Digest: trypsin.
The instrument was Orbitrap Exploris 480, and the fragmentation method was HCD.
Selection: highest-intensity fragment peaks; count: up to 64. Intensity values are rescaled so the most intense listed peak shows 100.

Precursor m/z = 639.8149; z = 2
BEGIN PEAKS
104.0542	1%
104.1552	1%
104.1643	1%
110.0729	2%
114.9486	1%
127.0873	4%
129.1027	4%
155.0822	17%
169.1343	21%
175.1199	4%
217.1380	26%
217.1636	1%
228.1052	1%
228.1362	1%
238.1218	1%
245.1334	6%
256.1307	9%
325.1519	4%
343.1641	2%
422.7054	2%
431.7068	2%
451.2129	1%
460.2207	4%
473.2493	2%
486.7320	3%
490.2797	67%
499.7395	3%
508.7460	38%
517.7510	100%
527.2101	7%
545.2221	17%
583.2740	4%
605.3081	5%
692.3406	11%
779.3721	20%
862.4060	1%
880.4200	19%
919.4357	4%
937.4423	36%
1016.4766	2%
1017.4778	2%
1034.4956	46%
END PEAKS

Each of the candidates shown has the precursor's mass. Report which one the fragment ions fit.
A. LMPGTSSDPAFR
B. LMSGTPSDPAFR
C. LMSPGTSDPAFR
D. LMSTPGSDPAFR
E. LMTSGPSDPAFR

Choice A (LMPGTSSDPAFR). b and y ion matches: 11 for A, 8 for B, 8 for C, 8 for D and 8 for E.

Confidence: almost certain, 99%
Peak assignments:
mz,ion
517.75,y10++
490.28,y4+
1034.50,y10+
508.75,y10-H2O++
937.44,y9+
217.14,a2+
779.37,y7+
880.42,y8+
545.22,int. PGTSSD
155.08,int. PG
692.34,y6+
256.13,int. PGT
245.13,b2+
605.31,y5+
460.22,y9-H2O++
583.27,y11++
127.09,int. PG-CO
175.12,y1+
919.44,y9-H2O+
431.71,y8-H2O++
343.16,int. PGTS
473.25,y4-NH3+
1017.48,y10-NH3+
1016.48,y10-H2O+
104.05,imm. M
862.41,y8-H2O+
238.12,int. PGT-H2O